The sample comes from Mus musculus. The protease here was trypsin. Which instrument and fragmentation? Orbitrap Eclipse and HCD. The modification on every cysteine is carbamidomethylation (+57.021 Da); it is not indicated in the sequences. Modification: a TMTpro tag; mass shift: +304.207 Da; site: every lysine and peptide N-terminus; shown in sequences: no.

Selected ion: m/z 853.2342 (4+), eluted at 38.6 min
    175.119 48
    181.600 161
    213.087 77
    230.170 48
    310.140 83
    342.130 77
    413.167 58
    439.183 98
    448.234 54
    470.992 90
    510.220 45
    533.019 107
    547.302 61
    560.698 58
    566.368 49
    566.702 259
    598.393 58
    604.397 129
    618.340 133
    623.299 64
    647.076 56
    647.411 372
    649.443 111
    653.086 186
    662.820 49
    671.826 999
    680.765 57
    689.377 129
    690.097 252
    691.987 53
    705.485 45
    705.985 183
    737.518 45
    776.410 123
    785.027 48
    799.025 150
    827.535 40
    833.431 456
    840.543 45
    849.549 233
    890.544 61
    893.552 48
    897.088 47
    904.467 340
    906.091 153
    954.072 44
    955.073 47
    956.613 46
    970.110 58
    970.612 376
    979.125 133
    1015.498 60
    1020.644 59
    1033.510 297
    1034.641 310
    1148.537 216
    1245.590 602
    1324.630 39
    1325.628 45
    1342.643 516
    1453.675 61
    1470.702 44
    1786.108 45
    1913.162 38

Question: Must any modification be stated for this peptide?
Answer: No reportable modification.

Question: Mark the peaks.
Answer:
mz,ion
175.119,y1 +R
448.234,y3 +CL
547.302,y4 +V
618.340,y5 +A
689.377,y6 +A
776.410,y7 +S
833.431,y8 +G
904.467,y9 +A
1033.510,y10 +E
1148.537,y11 +D
1245.590,y12 +P
623.299,y12 2+
1342.643,y13 +P
671.826,y13 2+
1470.702,y14 +Q
737.518,b1 +K
649.443,b3 2+ +KQ
705.985,b4 2+ +I
470.992,b4 3+
799.025,b5 2+ +W
533.019,b5 3+
849.549,b6 2+ +T
566.702,b6 3+
906.091,b7 2+ +L
604.397,b7 3+
970.612,b8 2+ +E
647.411,b8 3+
1034.641,b9 2+ +Q
690.097,b9 3+
1015.498,y10-H2O
1324.630,y13-H2O
1325.628,y13-NH3
662.820,y13-H2O 2+
1453.675,y14-NH3
840.543,b6-H2O 2+
897.088,b7-H2O 2+
213.087,int(PD)
310.140,int(PPD)
342.130,int(PDE)
413.167,int(PDEA)
439.183,int(PPDE)
510.220,int(PPDEA)

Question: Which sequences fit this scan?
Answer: KKQIWTLEQPPDEAGSAAVCLR
Confidence in the match: high
Also possible: none close

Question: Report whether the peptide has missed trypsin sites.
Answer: Missed cleavages: 2; C-terminal to K1 and K2.